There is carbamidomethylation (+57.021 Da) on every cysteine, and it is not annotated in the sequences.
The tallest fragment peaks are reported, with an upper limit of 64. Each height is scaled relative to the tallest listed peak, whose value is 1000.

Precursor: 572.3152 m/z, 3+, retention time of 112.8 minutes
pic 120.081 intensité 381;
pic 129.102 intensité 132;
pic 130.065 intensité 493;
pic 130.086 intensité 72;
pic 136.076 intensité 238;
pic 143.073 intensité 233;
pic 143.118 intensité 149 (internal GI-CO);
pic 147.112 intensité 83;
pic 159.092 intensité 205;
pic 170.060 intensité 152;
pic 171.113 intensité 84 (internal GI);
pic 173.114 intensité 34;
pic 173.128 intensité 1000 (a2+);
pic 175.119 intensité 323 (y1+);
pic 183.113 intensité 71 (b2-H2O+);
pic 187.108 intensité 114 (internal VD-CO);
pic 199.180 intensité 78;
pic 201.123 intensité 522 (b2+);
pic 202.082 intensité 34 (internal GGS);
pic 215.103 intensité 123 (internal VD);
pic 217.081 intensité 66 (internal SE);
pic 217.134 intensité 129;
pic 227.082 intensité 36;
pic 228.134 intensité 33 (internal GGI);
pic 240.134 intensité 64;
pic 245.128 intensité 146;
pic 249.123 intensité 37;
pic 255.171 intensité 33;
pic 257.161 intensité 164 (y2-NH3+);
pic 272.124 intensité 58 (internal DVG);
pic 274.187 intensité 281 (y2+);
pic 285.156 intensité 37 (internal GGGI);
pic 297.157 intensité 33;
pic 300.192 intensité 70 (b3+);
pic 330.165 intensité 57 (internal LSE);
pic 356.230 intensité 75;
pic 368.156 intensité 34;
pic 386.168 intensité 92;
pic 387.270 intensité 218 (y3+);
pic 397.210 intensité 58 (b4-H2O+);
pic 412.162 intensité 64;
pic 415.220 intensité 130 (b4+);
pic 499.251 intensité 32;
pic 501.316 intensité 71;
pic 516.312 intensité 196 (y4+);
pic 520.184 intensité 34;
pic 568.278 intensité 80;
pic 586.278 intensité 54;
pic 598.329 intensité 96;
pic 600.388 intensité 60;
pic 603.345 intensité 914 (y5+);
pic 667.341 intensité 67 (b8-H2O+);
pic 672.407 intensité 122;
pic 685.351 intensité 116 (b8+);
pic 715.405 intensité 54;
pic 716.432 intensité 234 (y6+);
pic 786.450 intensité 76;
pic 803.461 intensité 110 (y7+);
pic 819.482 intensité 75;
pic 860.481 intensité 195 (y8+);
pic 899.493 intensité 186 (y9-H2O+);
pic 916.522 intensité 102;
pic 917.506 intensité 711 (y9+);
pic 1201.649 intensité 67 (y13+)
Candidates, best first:
1. SLVDVGGGIGGSLSEIVR (high)
PTMs: none | Molecular formula: C73H127N21O26 | Bonds covered: 14 of 17 | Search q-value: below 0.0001 | Precursor neutral mass: 1713.924 Da | Stretches of unproven order: S1-L2

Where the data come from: Organism(s): Glycine max. Recorded for this sample: material: leaf; setting: growth chamber, vermiculite; time: 28 days after planting. The digestion used trypsin. The instrument was Q Exactive HF.